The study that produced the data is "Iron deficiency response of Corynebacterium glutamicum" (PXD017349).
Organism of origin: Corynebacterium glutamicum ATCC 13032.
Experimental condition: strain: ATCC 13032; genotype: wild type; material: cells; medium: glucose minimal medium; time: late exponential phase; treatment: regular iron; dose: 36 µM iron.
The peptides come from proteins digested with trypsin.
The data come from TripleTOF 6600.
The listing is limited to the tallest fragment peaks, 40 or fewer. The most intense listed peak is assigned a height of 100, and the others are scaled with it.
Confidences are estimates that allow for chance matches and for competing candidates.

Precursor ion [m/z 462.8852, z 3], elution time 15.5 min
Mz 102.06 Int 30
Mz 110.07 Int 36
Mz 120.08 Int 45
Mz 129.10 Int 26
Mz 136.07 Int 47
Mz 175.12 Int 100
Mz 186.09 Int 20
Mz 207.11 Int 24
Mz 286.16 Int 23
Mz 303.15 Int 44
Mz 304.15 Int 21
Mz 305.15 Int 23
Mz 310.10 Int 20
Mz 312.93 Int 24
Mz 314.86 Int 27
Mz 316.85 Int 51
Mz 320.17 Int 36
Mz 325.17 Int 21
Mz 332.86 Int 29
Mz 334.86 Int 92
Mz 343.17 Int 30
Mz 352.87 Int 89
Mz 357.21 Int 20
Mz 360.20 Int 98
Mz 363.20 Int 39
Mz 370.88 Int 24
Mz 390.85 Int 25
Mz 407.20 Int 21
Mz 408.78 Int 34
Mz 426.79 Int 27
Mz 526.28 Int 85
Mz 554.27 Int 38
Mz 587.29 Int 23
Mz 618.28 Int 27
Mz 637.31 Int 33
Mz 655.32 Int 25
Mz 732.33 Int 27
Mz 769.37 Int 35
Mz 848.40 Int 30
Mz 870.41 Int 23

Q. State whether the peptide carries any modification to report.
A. No modification to report.

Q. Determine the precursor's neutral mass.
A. With 1.00728 as the proton mass, (m/z − 1.00728) × 3 = 1385.634 Da.

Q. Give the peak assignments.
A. 175.12 [y1] | 360.20 [y3] | 618.28 [y5] | 732.33 [y6] | 320.17 [b2] | 407.20 [b3] | 554.27 [b4] | 655.32 [b5] | 769.37 [b6] | 343.17 [y3-NH3] | 303.15 [b2-NH3] | 637.31 [b5-H2O] | 526.28 [a4] | 186.09 [GQ internal] | 120.08 [imm F] | 136.07 [imm Y]

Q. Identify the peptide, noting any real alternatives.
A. YRSFTNEEGQR
How sure: 0.99

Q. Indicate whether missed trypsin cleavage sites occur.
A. The missed-cleavage count is 1, with no cut after R2.

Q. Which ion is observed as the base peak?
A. It is y1 at m/z 175.12: the last residue (R), charge 1+.

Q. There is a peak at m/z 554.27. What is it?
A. m/z 554.27 represents b4, namely the first 4 residues (YRSF), charge 1+.

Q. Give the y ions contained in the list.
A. y1, y3, y5 and y6.